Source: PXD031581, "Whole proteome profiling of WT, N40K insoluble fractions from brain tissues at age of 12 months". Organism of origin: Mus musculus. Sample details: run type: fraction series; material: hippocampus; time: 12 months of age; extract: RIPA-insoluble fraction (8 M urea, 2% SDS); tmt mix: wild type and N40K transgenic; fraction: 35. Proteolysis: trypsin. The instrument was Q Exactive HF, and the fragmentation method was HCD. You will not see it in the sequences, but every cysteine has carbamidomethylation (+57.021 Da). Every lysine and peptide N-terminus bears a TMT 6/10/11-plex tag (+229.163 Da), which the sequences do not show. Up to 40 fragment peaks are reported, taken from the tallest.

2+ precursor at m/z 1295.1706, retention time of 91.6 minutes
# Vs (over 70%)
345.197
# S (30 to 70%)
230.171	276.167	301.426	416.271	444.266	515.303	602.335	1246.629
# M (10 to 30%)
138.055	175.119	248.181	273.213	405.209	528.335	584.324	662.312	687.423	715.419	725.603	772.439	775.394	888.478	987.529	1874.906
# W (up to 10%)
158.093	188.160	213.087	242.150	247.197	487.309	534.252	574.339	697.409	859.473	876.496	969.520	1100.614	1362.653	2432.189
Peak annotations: {"y1 +R": 175.119, "y2 +T": 276.167, "y3 +E": 405.209, "y4 +E": 534.252, "y5 +Q": 662.312, "y6 +L": 775.394, "y7 +L": 888.478, "y10 +TQE": 1246.629, "y16": 1874.906, "b1 +D": 345.197, "b2 +V": 444.266, "b3 +A": 515.303, "b4 +S": 602.335, "b5 +L": 715.419, "b6 +G": 772.439, "b7 +S": 859.473, "b8 +Q": 987.529, "b9 +L": 1100.614, "y1-NH3": 158.093, "b4-H2O": 584.324, "b5-H2O": 697.409, "b8-H2O": 969.520, "a2": 416.271, "a3": 487.309, "a4": 574.339, "a5": 687.423, "int(QL)": 242.150, "whole tag": 230.171}
Best candidate: DVASLGSQLQDTQELLQEETR
Certainty: 0.99
Calculated monoisotopic mass: 2588.3132 Da
Mass error: +5.2 ppm
Share of listed intensity explained: 81%
Bond coverage: 17 of 20
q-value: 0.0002
Species: Mus musculus